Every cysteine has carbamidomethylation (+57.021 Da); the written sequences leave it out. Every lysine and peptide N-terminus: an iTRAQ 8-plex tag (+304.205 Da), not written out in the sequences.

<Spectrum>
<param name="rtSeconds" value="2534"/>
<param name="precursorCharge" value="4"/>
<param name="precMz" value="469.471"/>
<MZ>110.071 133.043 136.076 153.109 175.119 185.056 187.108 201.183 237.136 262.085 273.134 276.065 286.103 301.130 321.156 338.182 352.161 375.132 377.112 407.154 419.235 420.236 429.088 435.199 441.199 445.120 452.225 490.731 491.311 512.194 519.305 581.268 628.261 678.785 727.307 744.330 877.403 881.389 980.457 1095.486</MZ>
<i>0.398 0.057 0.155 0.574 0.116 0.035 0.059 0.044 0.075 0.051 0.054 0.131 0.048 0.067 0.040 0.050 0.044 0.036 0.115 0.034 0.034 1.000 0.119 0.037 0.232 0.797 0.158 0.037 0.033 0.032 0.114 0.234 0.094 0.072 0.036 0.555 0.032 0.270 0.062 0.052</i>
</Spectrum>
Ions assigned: 420.24 b1, 744.33 y5, 110.07 imm. H, 881.39 y6, 581.27 y4, 441.20 y6^2+, 452.23 y3, 136.08 imm. Y, 276.07 int. CD, 175.12 y1, 377.11 int. TCD, 519.31 b2, 628.26 y9^2+, 237.14 int. VH, 678.79 y10^2+, 301.13 int. HY, 980.46 y7, 133.04 imm. C(cam), 273.13 int. HY-CO, 1095.49 y8, 262.09 int. TC, 338.18 y2, 352.16 int. DVH, 321.16 y2-NH3, 435.20 y3-NH3, 490.73 y7^2+, 727.31 y5-NH3, 375.13 int. CDV, 407.15 int. YEN, 491.31 a2, 512.19 int. CDVH, 877.40 b5-H2O
Proposed peptide: DVTCDVHYENYR (prob. 0.99)
Neutral mass: 1873.855 Da | Residues whose order the peaks leave open: none

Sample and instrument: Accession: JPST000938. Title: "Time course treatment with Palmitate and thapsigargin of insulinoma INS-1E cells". Species of origin: Rattus rattus. The sample: material: INS-1E insulinoma cells; strain: INS-1E. Digestion was done with trypsin. Instrument: LTQ Orbitrap Velos, HCD.